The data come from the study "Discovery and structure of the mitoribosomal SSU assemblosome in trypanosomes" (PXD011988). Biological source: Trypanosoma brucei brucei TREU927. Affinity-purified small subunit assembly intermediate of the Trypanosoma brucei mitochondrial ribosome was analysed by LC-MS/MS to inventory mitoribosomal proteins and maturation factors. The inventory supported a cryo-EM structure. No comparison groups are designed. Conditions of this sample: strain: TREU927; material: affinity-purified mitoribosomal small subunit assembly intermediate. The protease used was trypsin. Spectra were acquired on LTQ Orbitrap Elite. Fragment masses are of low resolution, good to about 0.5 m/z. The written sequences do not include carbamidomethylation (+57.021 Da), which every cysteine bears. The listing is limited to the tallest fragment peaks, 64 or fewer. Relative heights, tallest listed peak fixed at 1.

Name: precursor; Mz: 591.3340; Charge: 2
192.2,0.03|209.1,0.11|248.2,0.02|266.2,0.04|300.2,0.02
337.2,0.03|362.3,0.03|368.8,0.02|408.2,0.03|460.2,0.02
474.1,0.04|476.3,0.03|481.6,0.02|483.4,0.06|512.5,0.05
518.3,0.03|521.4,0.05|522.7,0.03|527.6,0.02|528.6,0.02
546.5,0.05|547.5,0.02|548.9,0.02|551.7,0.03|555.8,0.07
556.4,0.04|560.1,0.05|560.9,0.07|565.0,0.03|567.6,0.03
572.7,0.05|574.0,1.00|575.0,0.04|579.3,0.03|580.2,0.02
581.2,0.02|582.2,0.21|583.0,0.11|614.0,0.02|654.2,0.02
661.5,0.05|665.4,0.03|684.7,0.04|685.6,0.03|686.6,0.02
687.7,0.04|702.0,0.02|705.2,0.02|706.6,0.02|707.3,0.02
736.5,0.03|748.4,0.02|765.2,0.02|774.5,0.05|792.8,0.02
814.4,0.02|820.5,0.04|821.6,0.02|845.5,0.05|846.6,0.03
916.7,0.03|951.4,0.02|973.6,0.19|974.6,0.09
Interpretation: AHGAALSLVNTK (prob. 99%)
Modified residues: none | Precursor mass error: -2.5 ppm | Cleavages seen: 6 of 11 | Protein match: Uncharacterized protein (Tb07.33N13.330, Q582L8) | Neutral mass: 1180.653 Da
Peak labels:
m/z 362.3: y3
m/z 661.5: y6
m/z 774.5: y7
m/z 845.5: y8
m/z 973.6: y10
m/z 209.1: b2
m/z 266.2: b3
m/z 337.2: b4
m/z 408.2: b5
m/z 521.4: b6
m/z 820.5: b9
m/z 556.4: y5-H2O
m/z 582.2: p-H2O²⁺
m/z 821.6: b9 isotope
m/z 846.6: y8 isotope
m/z 974.6: y10 isotope